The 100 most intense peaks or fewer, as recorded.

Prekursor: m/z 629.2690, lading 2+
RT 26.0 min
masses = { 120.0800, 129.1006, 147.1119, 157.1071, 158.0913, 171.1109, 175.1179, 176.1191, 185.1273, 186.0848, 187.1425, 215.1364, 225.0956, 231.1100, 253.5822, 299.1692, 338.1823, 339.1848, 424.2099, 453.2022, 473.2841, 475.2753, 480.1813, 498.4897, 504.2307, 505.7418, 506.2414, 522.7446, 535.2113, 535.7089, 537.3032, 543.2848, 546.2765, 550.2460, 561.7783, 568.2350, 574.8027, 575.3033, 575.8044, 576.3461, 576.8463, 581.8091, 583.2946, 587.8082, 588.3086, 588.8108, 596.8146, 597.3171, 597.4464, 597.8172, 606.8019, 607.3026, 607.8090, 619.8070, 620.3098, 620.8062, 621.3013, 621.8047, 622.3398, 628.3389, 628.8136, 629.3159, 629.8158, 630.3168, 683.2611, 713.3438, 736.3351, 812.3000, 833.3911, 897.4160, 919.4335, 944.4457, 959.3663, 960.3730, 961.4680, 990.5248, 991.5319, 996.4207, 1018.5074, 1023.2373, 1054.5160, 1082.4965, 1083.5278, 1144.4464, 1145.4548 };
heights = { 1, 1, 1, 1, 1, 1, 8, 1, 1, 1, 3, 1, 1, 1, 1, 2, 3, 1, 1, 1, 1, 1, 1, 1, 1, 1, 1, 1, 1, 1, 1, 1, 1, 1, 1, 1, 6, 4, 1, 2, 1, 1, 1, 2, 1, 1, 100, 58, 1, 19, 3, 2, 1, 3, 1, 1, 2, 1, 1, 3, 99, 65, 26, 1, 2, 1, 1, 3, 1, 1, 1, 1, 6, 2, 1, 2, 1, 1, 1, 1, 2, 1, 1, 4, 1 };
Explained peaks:
y1 +R	175.1179
y2 +Y	338.1823
y3 +D	453.2022
y4 +D	568.2350
y5 +D	683.2611
y6 +E	812.3000
y7 +F	959.3663
y9 +GQ	1144.4464
b2 +IG	171.1109
b3 +Q	299.1692
y1-H2O	157.1071
y1-NH3	158.0913
y8-H2O²⁺	535.2113
immonium F	120.0800
y1+i	176.1191
y2+i	339.1848
y8-H2O²⁺+i	535.7089
y7+i	960.3730
y9+i	1145.4548
Top hit: IGQFEDDDYR (confidence 90%)
Modifications: none; Calculated monoisotopic mass: 1256.5309 Da; Precursor error: -6.0 ppm; Share of listed intensity explained: 8%; Taxon: Caenorhabditis elegans; Neutral mass: 1256.523 Da; Residues whose order the peaks leave open: none

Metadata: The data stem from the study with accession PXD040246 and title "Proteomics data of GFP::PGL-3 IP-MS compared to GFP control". Sample species: Caenorhabditis elegans. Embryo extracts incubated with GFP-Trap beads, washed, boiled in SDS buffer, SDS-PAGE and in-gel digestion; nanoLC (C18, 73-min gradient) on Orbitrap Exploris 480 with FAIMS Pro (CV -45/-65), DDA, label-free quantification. Conditions of this sample: material: embryos; treatment: heat stress (26 °C); extract: GFP-Trap immunoprecipitation. Proteins were cut into peptides with trypsin. Instrument: Orbitrap Exploris 480, HCD.